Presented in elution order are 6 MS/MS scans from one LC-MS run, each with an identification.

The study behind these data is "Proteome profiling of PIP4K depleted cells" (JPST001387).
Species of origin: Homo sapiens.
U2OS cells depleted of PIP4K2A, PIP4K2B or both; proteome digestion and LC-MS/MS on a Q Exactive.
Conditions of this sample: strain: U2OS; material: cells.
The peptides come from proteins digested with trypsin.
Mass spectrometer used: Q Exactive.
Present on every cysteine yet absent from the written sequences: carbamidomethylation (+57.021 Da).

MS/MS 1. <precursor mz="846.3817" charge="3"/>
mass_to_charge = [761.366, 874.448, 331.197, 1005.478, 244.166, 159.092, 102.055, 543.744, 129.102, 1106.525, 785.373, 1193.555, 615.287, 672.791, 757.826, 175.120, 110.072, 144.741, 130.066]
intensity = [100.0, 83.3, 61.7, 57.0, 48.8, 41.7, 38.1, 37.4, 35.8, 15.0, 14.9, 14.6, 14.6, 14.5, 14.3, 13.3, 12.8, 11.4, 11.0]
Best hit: SKDHFGLEGDEESTMLEDSVSPK
Estimated confidence: 0.90
Mods: none | Calculated monoisotopic mass: 2536.1275 Da | Mass error: -1.7 ppm | Species: Homo sapiens | Order not fixed by the main ion series: S1-F5, G6-D10, E17-V20, P22-K23
Annotation:
  244.166 y2
  331.197 y3
  761.366 y7
  874.448 y8
  1005.478 y9
  1106.525 y10
  1193.555 y11
  615.287 b5
  543.744 b10 2+
  672.791 b12 2+
  129.102 y1-H2O
  757.826 b14-H2O 2+
  102.055 E immonium
  110.072 H immonium

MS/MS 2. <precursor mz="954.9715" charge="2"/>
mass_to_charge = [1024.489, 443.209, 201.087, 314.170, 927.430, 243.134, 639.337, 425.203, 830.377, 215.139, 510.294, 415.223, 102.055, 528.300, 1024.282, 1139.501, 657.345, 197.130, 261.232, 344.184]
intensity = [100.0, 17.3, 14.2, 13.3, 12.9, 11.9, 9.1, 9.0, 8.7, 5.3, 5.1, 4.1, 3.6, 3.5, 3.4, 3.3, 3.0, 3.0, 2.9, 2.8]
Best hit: ELAEITLDPPPNCSAGPK
Estimated confidence: 0.90
Mods: only the fixed ones | Calculated monoisotopic mass: 1907.9299 Da | Mass error: -0.7 ppm | Order not fixed by the main ion series: E1-L2, I5-T6, P11-K18
Annotation:
  830.377 y8
  927.430 y9
  1024.489 y10
  1139.501 y11
  243.134 b2
  314.170 b3
  443.209 b4
  657.345 b6
  425.203 b4-H2O
  639.337 b6-H2O
  102.055 a1
  215.139 a2
  201.087 int(AE)

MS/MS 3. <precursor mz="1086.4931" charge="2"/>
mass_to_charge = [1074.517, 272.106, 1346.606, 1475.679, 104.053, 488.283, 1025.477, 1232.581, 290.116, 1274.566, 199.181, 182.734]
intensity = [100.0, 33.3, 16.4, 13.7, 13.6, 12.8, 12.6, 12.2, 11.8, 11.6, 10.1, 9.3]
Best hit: ASMMYLENGTPDTAAMALER
Estimated confidence: 0.90
Mods: none | Calculated monoisotopic mass: 2170.9697 Da | Mass error: +0.9 ppm | Species: Homo sapiens | Order not fixed by the main ion series: A1-M3, M4-L6, E7-N8, G9-T10, P11-M16, A17-R20
Annotation:
  488.283 y4
  1074.517 y10
  1232.581 y12
  1475.679 y14
  290.116 b3
  272.106 b3-H2O
  104.053 M immonium

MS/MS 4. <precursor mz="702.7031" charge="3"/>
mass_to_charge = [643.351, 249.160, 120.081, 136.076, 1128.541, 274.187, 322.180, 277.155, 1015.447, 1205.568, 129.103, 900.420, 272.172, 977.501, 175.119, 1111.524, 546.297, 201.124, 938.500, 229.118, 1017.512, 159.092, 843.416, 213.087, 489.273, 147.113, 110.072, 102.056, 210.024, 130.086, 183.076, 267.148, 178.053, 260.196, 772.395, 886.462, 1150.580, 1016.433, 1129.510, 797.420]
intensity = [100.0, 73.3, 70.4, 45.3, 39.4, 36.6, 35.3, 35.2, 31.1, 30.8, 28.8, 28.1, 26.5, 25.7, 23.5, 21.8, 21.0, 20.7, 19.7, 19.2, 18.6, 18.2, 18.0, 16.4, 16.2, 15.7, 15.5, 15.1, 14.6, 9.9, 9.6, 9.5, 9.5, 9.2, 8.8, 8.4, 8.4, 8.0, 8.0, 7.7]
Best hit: SSGFPVHLLPDIAEPGSVAGR
Estimated confidence: 0.90
Mods: none | Calculated monoisotopic mass: 2105.0906 Da | Mass error: -1.5 ppm | Species: Homo sapiens | Order not fixed by the main ion series: S1-L9, P10-D11, S17-G20
Annotation:
  175.119 y1
  489.273 y5
  546.297 y6
  643.351 y7
  322.180 y7 2+
  772.395 y8
  843.416 y9
  938.500 b9
  1150.580 b11
  102.056 E immonium
  110.072 H immonium
  120.081 F immonium

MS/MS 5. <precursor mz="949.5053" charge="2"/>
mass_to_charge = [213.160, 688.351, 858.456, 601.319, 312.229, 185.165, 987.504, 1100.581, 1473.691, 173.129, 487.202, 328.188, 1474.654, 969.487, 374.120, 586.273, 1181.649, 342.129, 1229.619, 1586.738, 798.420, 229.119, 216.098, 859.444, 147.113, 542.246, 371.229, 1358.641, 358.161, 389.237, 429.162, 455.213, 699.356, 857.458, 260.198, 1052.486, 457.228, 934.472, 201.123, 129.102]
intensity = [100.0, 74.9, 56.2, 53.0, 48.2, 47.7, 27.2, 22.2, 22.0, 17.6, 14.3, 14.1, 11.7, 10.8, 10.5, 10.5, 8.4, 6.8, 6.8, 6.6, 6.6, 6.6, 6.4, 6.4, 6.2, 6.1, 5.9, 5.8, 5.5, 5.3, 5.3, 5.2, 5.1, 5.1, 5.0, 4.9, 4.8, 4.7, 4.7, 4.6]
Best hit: LVVLDEELEGISPDELK
Estimated confidence: 0.99
Mods: none | Calculated monoisotopic mass: 1896.9932 Da | Mass error: +1.5 ppm | Species: Homo sapiens | Order not fixed by the main ion series: L1-V2, D5-E6, G10-I11, P13-D14
Annotation:
  147.113 y1
  260.198 y2
  389.237 y3
  601.319 y5
  688.351 y6
  858.456 y8
  987.504 y9
  1100.581 y10
  1229.619 y11
  1473.691 y13
  213.160 b2
  312.229 b3
  798.420 b7
  129.102 y1-H2O
  371.229 y3-H2O
  969.487 y9-H2O
  185.165 a2
  173.129 int(IS-CO)
  201.123 int(IS)
  229.119 int(LD)
  328.188 int(VLD)
  342.129 int(PDE)
  358.161 int(LDE)
  374.120 int(DEE)
  429.162 int(SPDE)
  455.213 int(PDEL)
  457.228 int(VLDE)
  487.202 int(LDEE)

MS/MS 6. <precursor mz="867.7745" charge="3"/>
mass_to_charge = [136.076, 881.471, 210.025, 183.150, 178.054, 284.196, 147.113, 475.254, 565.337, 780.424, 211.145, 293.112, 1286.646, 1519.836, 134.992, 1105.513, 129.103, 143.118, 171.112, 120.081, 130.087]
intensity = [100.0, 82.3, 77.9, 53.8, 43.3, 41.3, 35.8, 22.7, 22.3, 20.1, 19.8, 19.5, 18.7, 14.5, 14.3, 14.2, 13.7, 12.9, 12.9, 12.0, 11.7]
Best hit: GIIYGTDGQEAPIYELTSQFTGLK
Estimated confidence: 0.90
Mods: none | Calculated monoisotopic mass: 2600.3010 Da | Mass error: +0.3 ppm | Species: Homo sapiens | Order not fixed by the main ion series: G1-I2, Y4-A11, P12-L16, S18-Q19, F20-L23
Annotation:
  147.113 y1
  565.337 y5
  780.424 y7
  881.471 y8
  171.112 b2
  284.196 b3
  1105.513 b11
  129.103 y1-H2O
  130.087 y1-NH3
  143.118 a2
  183.150 int(PI-CO)
  211.145 int(PI)
  293.112 int(YE)
  120.081 F immonium
  136.076 Y immonium